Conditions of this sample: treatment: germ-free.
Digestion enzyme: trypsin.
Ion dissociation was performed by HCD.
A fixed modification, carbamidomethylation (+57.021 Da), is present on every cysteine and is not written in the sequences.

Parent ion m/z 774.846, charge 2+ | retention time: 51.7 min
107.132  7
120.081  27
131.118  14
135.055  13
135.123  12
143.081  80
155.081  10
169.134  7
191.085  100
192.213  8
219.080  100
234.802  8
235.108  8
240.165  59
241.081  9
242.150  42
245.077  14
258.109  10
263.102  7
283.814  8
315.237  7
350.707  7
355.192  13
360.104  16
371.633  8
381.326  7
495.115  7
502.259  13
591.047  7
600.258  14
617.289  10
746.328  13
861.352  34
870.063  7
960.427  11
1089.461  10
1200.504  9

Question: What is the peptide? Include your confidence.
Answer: SMIQEVDEDFDSK(+6) - confident

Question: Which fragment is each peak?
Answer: 120.081 [imm(F)] | 135.123 [y1-H2O] | 191.085 [a2] | 219.080 [b2] | 235.108 [internal DF-CO] | 240.165 [y2] | 242.150 [internal IQ] | 245.077 [internal DE] | 258.109 [internal QE] | 263.102 [internal DF] | 355.192 [y3] | 360.104 [internal DED] | 502.259 [y4] | 600.258 [y5-NH3] | 617.289 [y5] | 746.328 [y6] | 861.352 [y7] | 960.427 [y8] | 1089.461 [y9] | 1200.504 [y10-NH3]

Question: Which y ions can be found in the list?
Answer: y2, y3, y4, y5, y6, y7, y8 and y9.